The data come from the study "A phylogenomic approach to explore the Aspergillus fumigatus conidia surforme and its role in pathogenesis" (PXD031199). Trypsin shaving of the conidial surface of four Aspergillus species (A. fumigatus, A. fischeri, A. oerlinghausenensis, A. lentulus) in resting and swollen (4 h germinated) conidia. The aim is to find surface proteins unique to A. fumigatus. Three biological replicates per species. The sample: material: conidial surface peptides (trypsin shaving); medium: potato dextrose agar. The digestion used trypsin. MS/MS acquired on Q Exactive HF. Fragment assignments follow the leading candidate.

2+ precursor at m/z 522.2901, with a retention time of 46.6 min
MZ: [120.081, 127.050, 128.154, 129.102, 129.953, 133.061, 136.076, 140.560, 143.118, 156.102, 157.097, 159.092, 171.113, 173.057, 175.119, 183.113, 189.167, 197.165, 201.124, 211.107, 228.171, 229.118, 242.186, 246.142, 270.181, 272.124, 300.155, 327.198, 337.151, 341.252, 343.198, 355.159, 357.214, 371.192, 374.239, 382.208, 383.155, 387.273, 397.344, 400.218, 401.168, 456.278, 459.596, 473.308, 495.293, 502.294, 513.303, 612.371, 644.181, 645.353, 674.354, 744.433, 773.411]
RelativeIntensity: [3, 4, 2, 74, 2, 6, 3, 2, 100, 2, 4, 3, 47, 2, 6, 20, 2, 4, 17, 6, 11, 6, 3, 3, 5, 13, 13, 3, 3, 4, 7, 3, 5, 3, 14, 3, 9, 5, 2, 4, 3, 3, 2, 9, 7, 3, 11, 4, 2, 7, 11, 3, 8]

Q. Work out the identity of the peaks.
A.
  129.102 int(VG-CO)
  133.061 y(1)
  143.118 a(2)
  157.097 int(VG)
  171.113 b(2)
  173.057 int(GD)
  228.171 int(VK)
  229.118 y(2)-NH3
  242.186 int(KL)
  246.142 y(2)
  272.124 int(VGD)
  300.155 b(3)
  341.252 int(VKL)
  343.198 int(DVK)
  357.214 y(3)-NH3
  371.192 int(VGDV)
  374.239 y(3)
  400.218 int(GDVK)
  401.168 int(EVGD)
  456.278 y(4)-NH3
  473.308 y(4)
  645.353 y(6)

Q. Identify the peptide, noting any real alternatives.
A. GIEVGDVKLN 99%